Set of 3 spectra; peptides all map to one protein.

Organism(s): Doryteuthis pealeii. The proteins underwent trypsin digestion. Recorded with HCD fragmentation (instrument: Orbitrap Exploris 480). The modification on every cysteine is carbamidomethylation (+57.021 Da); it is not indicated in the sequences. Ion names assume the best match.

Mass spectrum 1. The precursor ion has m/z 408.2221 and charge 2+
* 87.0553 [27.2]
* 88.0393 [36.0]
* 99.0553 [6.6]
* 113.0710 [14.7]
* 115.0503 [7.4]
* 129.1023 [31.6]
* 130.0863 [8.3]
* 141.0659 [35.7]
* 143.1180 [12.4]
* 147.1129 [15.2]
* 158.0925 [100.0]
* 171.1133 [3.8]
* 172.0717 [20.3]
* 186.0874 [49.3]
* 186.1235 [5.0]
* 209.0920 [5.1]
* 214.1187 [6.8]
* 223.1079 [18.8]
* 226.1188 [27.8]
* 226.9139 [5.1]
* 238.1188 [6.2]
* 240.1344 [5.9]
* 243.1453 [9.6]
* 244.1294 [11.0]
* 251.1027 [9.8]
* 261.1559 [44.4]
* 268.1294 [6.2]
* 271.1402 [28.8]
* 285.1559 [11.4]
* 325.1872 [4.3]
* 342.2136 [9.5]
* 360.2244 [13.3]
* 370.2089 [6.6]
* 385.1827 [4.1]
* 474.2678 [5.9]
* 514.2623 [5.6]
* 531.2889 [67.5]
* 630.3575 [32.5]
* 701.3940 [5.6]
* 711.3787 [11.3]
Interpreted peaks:
  147.11 y1
  261.16 y2
  360.22 y3
  474.27 y4
  531.29 y5
  630.36 y6
  701.39 y7
  186.09 b2
  285.16 b3
  129.10 y1-H2O
  130.09 y1-NH3
  243.15 y2-H2O
  244.13 y2-NH3
  342.21 y3-H2O
  514.26 y5-NH3
  268.13 b3-NH3
  87.06 a1
  158.09 a2
  143.12 int. AV-CO
  171.11 int. AV
  172.07 int. GN
  186.12 int. NV-CO
  214.12 int. NV
  271.14 int. VGN
  370.21 int. VGNV
  385.18 int. GNVN
Top candidate: NAVGNVNK
Certainty: 99%
Next best: none close

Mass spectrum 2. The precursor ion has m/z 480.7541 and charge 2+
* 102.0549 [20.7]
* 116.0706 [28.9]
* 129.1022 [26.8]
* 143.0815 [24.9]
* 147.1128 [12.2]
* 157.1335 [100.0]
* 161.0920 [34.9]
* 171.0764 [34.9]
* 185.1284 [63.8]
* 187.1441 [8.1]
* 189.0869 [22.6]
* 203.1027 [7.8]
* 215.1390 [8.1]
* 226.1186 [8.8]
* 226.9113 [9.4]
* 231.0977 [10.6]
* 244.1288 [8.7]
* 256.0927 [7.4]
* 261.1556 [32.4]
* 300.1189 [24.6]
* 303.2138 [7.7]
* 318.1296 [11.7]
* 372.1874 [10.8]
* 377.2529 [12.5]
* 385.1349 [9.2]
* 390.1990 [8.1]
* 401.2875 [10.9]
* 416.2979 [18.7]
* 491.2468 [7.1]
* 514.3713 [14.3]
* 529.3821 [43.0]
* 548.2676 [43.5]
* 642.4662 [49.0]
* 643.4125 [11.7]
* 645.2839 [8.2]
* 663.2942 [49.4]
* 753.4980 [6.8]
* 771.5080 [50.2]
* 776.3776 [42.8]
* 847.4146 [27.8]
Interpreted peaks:
  147.11 y1
  261.16 y2
  390.20 y3
  491.25 y4
  548.27 y5
  663.29 y6
  776.38 y7
  847.41 y8
  185.13 b2
  129.10 y1-H2O
  244.13 y2-NH3
  372.19 y3-H2O
  645.28 y6-H2O
  157.13 a2
  203.10 int. TE-CO
  231.10 int. TE
  102.05 immonium E
Top candidate: LALDGTENK
Certainty: 99%
Next best: none close

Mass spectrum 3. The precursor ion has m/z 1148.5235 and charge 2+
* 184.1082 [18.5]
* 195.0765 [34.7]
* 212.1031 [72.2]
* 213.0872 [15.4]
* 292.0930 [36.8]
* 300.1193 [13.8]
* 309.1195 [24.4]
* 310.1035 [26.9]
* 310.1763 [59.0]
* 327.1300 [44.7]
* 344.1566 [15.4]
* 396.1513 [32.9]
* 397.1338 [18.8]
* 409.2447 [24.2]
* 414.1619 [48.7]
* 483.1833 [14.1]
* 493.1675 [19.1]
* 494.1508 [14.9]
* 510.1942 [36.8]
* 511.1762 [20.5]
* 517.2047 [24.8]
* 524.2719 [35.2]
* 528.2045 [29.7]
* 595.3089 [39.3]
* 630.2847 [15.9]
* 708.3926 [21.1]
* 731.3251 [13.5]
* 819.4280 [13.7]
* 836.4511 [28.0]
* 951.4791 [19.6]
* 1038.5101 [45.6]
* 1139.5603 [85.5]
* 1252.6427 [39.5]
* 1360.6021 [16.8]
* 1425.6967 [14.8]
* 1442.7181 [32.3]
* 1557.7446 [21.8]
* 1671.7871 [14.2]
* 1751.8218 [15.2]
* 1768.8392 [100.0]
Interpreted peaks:
  310.18 y2
  409.24 y3
  524.27 y4
  595.31 y5
  708.39 y6
  836.45 y7
  951.48 y8
  1038.51 y9
  1139.56 y10
  1252.64 y11
  1442.72 y12
  1557.74 y13
  1671.79 y14
  1768.84 y15
  212.10 b2
  327.13 b3
  414.16 b4
  528.20 b5
  819.43 y7-NH3
  1425.70 y12-NH3
  1751.82 y15-NH3
  195.08 b2-NH3
  309.12 b3-H2O
  310.10 b3-NH3
  396.15 b4-H2O
  397.13 b4-NH3
  510.19 b5-H2O
  511.18 b5-NH3
  184.11 a2
  213.09 int. PD
  300.12 int. PDS
  517.20 int. PNDW(+3.99)
  630.28 int. PNDW(+3.99)L
Top candidate: NPDSNPNDW(+3.99)LTSDQLADVYK
Certainty: 90%
Next best: none close

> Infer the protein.
Enolase (O02654).

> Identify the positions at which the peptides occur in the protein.
NAVGNVNK (64-71), LALDGTENK (95-103), NPDSNPNDWLTSDQLADVYK (263-282).

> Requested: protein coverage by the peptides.
Of the 434 residues in the protein, the peptides cover 37, or 9%.